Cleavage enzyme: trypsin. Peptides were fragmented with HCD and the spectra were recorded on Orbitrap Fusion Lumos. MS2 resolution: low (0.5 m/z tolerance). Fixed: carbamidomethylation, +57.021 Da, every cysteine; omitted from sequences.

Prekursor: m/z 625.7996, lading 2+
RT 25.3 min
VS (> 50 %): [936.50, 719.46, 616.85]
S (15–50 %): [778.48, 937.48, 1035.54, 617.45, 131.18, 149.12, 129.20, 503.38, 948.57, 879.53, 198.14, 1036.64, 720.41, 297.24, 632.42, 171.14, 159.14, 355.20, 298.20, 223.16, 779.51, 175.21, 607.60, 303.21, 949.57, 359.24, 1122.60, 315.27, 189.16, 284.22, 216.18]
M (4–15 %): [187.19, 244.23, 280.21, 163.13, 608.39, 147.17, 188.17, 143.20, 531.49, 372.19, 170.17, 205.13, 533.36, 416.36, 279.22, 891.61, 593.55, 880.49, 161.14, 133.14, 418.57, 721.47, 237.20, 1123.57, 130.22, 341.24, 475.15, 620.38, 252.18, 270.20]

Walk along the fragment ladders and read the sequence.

Charge 2+ and m/z 625.7996 put the neutral mass of the precursor at 1249.585 Da.

y series, C-terminal end first, starting from the mass of water plus a proton (19.018):
y1 175.21: +156.19 = R
y? 303.21: +128.00 = a gap that fits K/Q, or A + G (order open)
y? 416.36: +113.15 = L/I
y? 503.38: +87.02 = S
y? 632.42: +129.04 = E
y? 719.46: +87.04 = S
y? 879.53: +160.07 = C(+57.02)
y? 936.50: +56.97 = G
y? 1035.54: +99.04 = V
y? 1122.60: +87.06 = S
The whole peptide (MH+) lies 127.99 above the last y ion, matching K/Q

Start at 1.007 (a proton) and follow the b series from the N-terminus:
b2 216.18: +215.17 = a gap that fits K/Q + S, or N + T (order open)
b3 315.27: +99.09 = V
b4 372.19: +56.92 = G
b? 948.57: +576.38 = an unresolved gap
(MH+ - H2O) less the final b ion: 284.01 = a gap that fits F + H, or H + M(+15.99), or K/Q + R (order open)

From these steps alone: (K/Q)SVGCSESL<gap 128.00>R. L stands for leucine or isoleucine, which have the same mass.

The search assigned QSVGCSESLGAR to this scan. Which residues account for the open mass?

Gap 128.00 -> GA (128.059)
Its calculated mass is 1249.572 Da, and the precursor gives 1249.585.

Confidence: secure, 99%
Peak assignments:
175.21	y1
198.14	b2-H2O
216.18	b2
297.24	b3-H2O
303.21	y3
315.27	b3
355.20	b4-NH3
372.19	b4
416.36	y4
503.38	y5
616.85	precursor-H2O²⁺
632.42	y6
719.46	y7
720.41	y7+i
879.53	y8
880.49	y8+i
936.50	y9
937.48	y9+i
948.57	b9
949.57	b9+i
1035.54	y10
1036.64	y10+i
1122.60	y11
1123.57	y11+i